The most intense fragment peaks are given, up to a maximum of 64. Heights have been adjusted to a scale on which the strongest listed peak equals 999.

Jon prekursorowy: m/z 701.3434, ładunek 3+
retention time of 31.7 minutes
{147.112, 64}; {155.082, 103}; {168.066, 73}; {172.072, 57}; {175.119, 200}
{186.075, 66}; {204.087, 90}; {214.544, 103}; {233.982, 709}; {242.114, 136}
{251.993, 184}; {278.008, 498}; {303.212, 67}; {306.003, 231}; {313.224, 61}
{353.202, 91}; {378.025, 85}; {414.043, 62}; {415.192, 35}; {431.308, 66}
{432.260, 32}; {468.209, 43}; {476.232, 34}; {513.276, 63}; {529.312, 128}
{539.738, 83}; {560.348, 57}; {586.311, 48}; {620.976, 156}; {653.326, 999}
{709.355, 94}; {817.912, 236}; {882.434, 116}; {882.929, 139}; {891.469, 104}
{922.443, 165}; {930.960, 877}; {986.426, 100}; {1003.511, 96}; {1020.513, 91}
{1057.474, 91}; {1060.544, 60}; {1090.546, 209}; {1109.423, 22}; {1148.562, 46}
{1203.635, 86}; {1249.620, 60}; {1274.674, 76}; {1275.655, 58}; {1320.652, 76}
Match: SGPPEGGTVATQEAEMEKRK
Match confidence: 0.99
Could also be: none
Modified residues: none; Formula: C86H144N26O33S; Calculated mass: 2101.0110 Da; Precursor mass error: -1.2 ppm; Bonds covered: 13 of 19; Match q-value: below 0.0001; Protein: Transcription factor 20 (Tcf20, Q9EPQ8); Taxon: Mus musculus; Residues the ladder does not order: S1-G2, G6-V9, A14-M16
Ions assigned:
- y1, 147.112
- b3, 242.114
- y2, 303.212
- y3, 431.308
- b5, 468.209
- y4, 560.348
- y17+++, 620.976
- y18+++, 653.326
- y15++, 817.912
- y16++, 882.434
- y16++ M+1, 882.929
- y7, 891.469
- y17-NH3++, 922.443
- y17++, 930.960
- y8, 1020.513
- y9, 1148.562
- y10, 1249.620
- y11, 1320.652

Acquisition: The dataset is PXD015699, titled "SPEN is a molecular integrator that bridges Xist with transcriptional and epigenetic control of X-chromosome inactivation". Source species: Mus musculus. Experimental condition: material: nuclear extract; extract: GFP-trap immunoprecipitate. Cleaved with trypsin. Run on Q Exactive HF-X, fragmented with HCD.